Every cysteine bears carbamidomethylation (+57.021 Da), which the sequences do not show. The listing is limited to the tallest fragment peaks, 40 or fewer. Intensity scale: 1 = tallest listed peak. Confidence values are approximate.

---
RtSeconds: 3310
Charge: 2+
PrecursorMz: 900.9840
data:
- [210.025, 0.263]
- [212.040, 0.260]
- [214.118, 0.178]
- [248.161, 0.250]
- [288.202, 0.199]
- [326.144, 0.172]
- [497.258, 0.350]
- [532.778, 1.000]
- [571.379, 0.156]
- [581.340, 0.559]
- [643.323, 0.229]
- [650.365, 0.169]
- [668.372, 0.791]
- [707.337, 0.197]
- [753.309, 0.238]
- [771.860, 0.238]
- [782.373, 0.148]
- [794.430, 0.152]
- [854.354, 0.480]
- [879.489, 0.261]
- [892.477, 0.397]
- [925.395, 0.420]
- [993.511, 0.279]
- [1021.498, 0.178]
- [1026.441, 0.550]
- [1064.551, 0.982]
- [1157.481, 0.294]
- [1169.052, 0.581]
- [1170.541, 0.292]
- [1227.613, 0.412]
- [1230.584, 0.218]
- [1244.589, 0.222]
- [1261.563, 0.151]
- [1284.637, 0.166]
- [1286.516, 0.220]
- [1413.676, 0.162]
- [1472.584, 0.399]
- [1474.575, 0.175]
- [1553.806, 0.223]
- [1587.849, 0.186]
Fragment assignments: 248.161 [y2+], 571.379 [y5+], 1587.849 [y14+], 794.430 [y14++], 214.118 [b2+], 1230.584 [b11+], 1553.806 [b14+], 892.477 [precursor-NH3++]
Best match: NVAENFNGDRLPLLTK
Assignment confidence: 0.60
Other contenders: anything else (0.40)
Neutral mass: 1799.953 Da

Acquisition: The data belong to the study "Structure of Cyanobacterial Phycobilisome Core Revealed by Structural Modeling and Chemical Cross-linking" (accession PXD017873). The sample was taken from Synechocystis sp. PCC 6803 substr. GT-S. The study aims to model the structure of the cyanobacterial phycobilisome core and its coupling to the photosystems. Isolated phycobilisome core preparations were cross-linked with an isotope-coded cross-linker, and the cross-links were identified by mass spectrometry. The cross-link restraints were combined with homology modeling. The sample: treatment: BS3 chemical cross-linking. Digest: trypsin. Instrument | Q Exactive HF.